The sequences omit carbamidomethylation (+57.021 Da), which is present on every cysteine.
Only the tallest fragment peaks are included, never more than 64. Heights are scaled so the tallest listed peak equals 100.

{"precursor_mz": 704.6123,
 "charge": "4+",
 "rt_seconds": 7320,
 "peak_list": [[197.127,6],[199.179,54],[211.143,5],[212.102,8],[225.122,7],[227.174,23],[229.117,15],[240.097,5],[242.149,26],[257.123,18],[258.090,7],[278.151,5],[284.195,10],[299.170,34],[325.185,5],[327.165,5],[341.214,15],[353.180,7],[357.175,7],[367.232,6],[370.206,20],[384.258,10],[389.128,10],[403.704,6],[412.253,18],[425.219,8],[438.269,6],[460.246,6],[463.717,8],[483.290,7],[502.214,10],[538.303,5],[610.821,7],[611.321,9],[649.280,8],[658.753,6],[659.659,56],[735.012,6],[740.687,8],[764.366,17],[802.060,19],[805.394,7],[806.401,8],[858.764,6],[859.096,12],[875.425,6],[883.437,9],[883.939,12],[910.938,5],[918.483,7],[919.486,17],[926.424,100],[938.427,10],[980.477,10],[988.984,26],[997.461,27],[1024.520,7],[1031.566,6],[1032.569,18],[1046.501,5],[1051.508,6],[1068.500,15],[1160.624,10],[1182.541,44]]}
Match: LQGILAQDPNPEFRPESANPFYRR
Estimated probability: 0.90
Alternatives: nothing close
Mods: none
Formula: C126H191N37O37
Calculated mass: 2814.4202 Da
Intensity explained: 34%
Bond coverage: 8 of 23
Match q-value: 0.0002
Protein: Selenoprotein J (selenoj, A0A671Y2R8)
Protein's organism: Sparus aurata
Order taken from the database: L1-Q2, P9-N10, P11-R24
Annotated peaks: 225.122 -> b2-NH3 | 242.149 -> b2 | 284.195 -> int. GIL | 299.170 -> b3 | 384.258 -> a4 | 412.253 -> b4 | 659.659 -> y16 3+ | 740.687 -> y18 3+ | 764.366 -> y19 3+ | 802.060 -> y20 3+ | 858.764 -> y22 3+ | 859.096 -> y22 3+ iso1 | 883.437 -> y14 2+ | 883.939 -> y14 2+ iso1 | 919.486 -> b9-NH3 | 980.477 -> y16-NH3 2+ | 988.984 -> y16 2+ | 1046.501 -> y17 2+

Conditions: The sample derives from Sparus aurata. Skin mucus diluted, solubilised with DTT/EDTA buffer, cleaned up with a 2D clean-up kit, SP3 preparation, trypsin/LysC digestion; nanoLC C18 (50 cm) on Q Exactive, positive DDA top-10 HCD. Recorded for this sample: material: skin mucus; treatment: hypoxia. Protease used: trypsin. Which instrument? Q Exactive.